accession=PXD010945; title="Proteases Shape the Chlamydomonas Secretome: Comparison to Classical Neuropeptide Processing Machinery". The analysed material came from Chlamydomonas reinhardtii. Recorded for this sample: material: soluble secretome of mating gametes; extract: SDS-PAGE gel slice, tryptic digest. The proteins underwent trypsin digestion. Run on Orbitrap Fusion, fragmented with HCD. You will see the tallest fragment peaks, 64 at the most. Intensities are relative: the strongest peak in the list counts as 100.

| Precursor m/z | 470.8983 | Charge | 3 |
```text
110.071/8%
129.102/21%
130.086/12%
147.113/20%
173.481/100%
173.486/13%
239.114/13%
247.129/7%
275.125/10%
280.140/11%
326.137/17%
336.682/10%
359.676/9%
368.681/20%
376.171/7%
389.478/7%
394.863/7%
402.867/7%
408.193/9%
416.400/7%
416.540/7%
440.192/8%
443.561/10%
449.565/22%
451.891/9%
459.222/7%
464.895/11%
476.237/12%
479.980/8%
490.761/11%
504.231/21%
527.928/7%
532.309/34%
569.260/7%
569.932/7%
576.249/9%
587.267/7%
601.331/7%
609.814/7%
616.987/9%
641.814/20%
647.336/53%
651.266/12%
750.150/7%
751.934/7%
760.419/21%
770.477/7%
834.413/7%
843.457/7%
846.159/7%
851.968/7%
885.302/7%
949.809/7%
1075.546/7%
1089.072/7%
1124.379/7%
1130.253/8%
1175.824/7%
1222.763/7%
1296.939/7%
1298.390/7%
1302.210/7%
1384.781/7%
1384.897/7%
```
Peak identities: 147.113 [y1] | 532.309 [y5] | 647.336 [y6] | 760.419 [y7] | 641.814 [y11++] | 451.891 [y12+++] | 504.231 [b5] | 651.266 [b6] | 326.137 [b6++] | 440.192 [b8++] | 576.249 [b11++] | 129.102 [y1-H2O] | 130.086 [y1-NH3] | 843.457 [y8-CH4SO] | 609.814 [y11-CH4SO++] | 587.267 [b6-CH4SO] | 476.237 [a5] | 449.565 [prec-CH4SO+++] | 464.895 [prec-H2O+++] | 376.171 [int. THH] | 110.071 [imm(H)]
Potential peptides:
1) GATHHM[Oxidation]IN[Deamidated]GTNLK | 0.99
PTMs: oxidation on M6 and deamidation on N8 | Formula: C58H95N19O20S | Error: +0.7 ppm | Intensity explained: 43% | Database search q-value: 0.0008 | Stretches of unproven order: T3-H5, G9-N11